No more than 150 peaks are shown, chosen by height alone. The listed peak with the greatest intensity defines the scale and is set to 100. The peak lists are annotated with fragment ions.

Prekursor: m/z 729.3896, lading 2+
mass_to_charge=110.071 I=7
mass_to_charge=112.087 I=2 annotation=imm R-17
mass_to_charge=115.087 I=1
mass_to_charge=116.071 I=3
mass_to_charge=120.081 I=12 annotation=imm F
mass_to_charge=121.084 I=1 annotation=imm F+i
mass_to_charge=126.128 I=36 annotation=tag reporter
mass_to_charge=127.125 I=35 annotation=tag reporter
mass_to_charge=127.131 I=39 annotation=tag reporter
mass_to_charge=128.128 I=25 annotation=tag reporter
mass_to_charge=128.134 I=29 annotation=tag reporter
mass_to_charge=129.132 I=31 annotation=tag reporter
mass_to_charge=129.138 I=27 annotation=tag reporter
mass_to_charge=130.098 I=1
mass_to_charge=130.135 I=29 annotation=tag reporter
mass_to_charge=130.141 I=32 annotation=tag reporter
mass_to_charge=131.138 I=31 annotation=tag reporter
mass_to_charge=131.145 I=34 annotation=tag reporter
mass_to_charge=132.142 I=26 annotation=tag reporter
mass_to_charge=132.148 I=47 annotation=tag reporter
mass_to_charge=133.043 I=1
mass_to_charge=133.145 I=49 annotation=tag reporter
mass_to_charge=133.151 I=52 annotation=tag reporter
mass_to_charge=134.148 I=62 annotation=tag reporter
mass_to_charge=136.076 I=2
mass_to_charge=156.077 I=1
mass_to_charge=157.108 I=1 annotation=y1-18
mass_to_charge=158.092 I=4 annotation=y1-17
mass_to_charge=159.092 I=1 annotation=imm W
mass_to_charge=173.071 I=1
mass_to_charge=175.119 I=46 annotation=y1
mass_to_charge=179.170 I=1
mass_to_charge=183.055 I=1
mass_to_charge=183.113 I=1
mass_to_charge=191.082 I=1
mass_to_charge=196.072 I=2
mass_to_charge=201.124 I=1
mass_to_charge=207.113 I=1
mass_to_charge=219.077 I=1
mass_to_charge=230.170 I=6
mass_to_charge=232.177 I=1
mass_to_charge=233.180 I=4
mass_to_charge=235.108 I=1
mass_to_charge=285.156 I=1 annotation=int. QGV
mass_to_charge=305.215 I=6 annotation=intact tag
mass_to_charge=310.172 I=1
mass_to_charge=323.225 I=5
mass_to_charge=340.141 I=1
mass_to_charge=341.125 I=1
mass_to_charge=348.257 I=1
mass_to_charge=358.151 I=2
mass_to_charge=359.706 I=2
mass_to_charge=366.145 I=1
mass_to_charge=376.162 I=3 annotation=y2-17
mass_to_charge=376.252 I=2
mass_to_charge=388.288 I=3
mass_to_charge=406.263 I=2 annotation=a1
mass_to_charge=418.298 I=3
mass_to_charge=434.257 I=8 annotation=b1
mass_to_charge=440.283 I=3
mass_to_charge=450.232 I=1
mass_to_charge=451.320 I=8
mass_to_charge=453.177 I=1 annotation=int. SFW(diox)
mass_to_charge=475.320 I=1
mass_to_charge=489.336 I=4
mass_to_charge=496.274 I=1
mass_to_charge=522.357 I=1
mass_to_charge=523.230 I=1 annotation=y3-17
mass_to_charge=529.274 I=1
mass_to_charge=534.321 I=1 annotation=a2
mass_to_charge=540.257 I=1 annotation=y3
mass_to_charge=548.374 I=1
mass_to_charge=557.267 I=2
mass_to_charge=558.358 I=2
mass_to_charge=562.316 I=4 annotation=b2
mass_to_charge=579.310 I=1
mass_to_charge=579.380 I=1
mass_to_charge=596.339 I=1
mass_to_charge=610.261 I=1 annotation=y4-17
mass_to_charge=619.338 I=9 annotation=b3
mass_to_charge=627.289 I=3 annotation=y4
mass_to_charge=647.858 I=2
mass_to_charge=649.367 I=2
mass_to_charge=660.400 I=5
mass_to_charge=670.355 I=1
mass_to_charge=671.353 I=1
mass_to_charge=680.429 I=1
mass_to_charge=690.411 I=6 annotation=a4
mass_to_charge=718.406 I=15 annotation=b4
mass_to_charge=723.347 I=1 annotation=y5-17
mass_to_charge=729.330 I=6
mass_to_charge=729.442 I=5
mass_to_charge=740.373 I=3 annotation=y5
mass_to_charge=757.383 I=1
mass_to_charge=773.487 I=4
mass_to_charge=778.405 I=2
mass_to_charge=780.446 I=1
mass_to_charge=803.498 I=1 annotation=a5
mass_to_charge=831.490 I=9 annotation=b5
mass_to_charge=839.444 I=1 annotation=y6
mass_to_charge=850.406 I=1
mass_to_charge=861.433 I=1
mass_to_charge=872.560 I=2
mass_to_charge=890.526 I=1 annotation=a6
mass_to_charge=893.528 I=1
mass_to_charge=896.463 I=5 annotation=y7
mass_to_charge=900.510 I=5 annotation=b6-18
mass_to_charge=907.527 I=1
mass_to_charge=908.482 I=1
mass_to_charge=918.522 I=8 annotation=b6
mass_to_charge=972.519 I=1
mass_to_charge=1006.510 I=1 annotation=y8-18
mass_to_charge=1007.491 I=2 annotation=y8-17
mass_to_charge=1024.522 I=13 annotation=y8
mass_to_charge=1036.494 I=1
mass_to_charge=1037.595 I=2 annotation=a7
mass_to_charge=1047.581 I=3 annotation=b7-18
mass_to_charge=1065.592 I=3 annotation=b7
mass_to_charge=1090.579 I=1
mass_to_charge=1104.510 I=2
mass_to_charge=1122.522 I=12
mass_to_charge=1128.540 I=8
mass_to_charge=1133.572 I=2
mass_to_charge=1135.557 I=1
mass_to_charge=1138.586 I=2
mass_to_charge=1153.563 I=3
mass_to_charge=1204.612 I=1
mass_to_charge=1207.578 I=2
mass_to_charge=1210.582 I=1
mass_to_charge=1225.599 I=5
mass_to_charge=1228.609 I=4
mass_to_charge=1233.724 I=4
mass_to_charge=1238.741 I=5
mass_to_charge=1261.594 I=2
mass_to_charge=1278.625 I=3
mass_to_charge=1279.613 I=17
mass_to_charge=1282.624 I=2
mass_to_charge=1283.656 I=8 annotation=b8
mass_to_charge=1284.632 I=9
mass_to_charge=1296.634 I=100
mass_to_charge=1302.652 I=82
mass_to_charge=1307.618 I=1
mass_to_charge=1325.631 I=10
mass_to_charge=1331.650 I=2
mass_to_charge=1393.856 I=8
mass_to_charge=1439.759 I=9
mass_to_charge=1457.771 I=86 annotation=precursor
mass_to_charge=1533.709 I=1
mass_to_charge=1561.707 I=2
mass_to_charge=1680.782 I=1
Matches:
1) (tmtpro)-EQGVLSFW(diox)R (prob. 90%)
Modified residues: a TMTpro tag on the N-terminus and dioxidation on W8; Molecular formula: C60[13C]7H101N15[15N]2O19; Explained intensity: 67%; Bonds covered: 8 of 8; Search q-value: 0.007; Precursor neutral mass: 1456.765 Da; Order not shown by the fragments: none

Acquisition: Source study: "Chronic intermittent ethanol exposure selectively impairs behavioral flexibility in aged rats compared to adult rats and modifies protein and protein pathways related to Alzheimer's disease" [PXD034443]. Sample organism: Rattus norvegicus. The sample: material: hippocampus; time: young adult (8 weeks old at start); tmt mix: ethanol gavage and water gavage rats; fraction: 3. The proteins had been digested by trypsin. Measured on Q Exactive HF.